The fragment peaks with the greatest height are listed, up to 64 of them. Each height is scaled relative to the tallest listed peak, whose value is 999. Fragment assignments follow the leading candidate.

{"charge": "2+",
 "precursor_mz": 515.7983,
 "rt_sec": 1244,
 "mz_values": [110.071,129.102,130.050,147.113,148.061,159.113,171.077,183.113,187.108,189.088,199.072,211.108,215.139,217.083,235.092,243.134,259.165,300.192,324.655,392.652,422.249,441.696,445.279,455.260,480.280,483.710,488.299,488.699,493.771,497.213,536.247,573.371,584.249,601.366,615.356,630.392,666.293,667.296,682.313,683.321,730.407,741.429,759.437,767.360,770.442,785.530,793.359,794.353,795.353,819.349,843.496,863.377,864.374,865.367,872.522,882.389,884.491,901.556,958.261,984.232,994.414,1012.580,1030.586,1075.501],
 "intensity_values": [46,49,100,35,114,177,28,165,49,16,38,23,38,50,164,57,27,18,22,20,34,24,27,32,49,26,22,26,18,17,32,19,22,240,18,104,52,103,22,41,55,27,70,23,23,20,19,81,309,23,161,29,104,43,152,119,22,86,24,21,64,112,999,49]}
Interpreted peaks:
  147.113 y1
  445.279 y4
  573.371 y5
  630.392 y6
  759.437 y7
  872.522 y8
  480.280 y9²⁺
  884.491 b9
  129.102 y1-H2O
  741.429 y7-H2O
  1030.586 prec
Call: ASLEGKGQLK (0.90)
Chemical formula: C44H79N13O15 | Precursor mass error: +0.2 ppm | Intensity explained: 32% | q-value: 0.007 | From protein: EARP and GARP complex-interacting protein 1 (EIPR1, Q53HC9) | Protein positions: 177-186 | Species: Homo sapiens | Precursor neutral mass: 1029.582 Da | Stretches of unproven order: G7-L9

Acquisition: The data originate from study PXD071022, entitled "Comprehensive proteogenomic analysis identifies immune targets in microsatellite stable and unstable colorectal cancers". Sample: Homo sapiens. Recorded for this sample: material: primary tumor tissue (colon); clinical group: colorectal adenocarcinoma; extract: HLA class I peptides (W6/32 immunoprecipitation). Sample preparation did not include digestion with a protease. These spectra were measured on Orbitrap Ascend.